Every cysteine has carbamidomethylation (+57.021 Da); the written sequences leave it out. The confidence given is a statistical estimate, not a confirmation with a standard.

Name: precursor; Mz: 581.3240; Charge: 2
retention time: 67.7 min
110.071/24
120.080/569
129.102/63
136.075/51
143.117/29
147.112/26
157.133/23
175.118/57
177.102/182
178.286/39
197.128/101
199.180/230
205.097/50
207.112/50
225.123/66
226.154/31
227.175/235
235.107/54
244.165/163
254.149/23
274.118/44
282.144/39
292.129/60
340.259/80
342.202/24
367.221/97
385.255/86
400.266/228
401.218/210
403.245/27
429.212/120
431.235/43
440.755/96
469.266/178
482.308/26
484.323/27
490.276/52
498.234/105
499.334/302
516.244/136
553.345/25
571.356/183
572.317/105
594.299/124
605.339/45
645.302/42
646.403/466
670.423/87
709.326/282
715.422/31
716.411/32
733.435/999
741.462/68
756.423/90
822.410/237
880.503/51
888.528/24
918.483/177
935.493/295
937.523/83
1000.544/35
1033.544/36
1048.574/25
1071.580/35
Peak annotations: {"147.112": "y1+", "244.165": "y2+", "400.266": "y3+", "499.334": "y4+", "646.403": "y5+", "733.435": "y6+", "367.221": "y6++", "880.503": "y7+", "440.755": "y7++", "937.523": "y8+", "469.266": "y8++", "225.123": "b2+", "282.144": "b3+", "429.212": "b4+", "516.244": "b5+", "918.483": "b8+", "129.102": "y1-H2O+", "226.154": "y2-H2O+", "482.308": "y4-NH3+", "715.422": "y6-H2O+", "716.411": "y6-NH3+", "207.112": "b2-H2O+", "498.234": "b5-H2O+", "645.302": "b6-H2O+", "197.128": "a2+", "254.149": "a3+", "401.218": "a4+", "572.317": "p-H2O++", "177.102": "internal-GF-CO", "205.097": "internal-GF", "235.107": "internal-FS", "274.118": "internal-GFS-H2O", "292.129": "internal-GFS", "403.245": "internal-FVR", "490.276": "internal-SFVR", "120.080": "Imm-F"}
Best match: [Gln->pyro-Glu]-QIGFSFVRPK [99%]
Molecular formula: C56H84N14O13
Calculated monoisotopic mass: 1160.6342 Da
Share of listed intensity explained: 67%
Backbone bonds with an ion: 8 of 9
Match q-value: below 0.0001
Source protein: Pleckstrin homology domain-containing family M member 1 (PLEKHM1, Q9Y4G2)
Residues: 837-846
Measured neutral mass: 1160.633 Da
Order taken from the database: Q1-I2

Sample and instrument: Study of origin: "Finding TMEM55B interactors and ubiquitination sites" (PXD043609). Derived from Homo sapiens. The sample: strain: U2OS; material: cells; genotype: overexpression of TMEM55B-GFP; extract: GFP immunoprecipitation, gel bands. Proteolysis: trypsin. Fragmentation by HCD; spectra measured on Orbitrap Fusion Lumos.